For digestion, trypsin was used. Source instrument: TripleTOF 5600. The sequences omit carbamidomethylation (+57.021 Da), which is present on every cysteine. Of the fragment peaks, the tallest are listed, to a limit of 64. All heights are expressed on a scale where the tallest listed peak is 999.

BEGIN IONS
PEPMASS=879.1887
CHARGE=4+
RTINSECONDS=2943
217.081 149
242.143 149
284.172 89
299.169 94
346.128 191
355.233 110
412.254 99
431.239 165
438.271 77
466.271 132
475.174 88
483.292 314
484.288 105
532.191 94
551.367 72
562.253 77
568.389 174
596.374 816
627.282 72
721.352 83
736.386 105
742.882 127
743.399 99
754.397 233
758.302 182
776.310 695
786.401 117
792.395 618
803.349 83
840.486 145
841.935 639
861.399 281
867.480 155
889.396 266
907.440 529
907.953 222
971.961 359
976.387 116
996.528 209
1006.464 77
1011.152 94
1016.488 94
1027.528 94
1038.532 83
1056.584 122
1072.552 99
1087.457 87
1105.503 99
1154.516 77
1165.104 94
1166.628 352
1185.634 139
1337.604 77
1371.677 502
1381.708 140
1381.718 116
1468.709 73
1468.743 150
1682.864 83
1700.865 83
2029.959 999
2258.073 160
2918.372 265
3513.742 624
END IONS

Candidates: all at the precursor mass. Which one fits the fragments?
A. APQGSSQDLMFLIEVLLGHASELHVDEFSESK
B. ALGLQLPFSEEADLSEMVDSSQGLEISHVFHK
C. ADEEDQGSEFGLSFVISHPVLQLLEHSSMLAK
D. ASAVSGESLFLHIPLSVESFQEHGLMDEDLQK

Choice B (ALGLQLPFSEEADLSEMVDSSQGLEISHVFHK).

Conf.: very high
Fragment matches:
217.081,SE internal
284.172,y2
299.169,GLQ internal
355.233,b4
412.254,LGLQ internal
431.239,y3
466.271,b5-NH3
483.292,b5
596.374,b6
736.386,y6-H2O
754.397,y6
792.395,y14 2+
840.486,b8
841.935,y15 2+
867.480,y7
907.440,y16 2+
971.961,y17 2+
996.528,y8
1006.464,y18-H2O 2+
1011.152,y27 3+
1056.584,b10
1166.628,y10
1185.634,b11
1337.604,y24 2+
1371.677,b13
1381.718,y12
1468.743,y13
1682.864,y15
1700.865,b16
2029.959,y18
2258.073,y20
2918.372,y26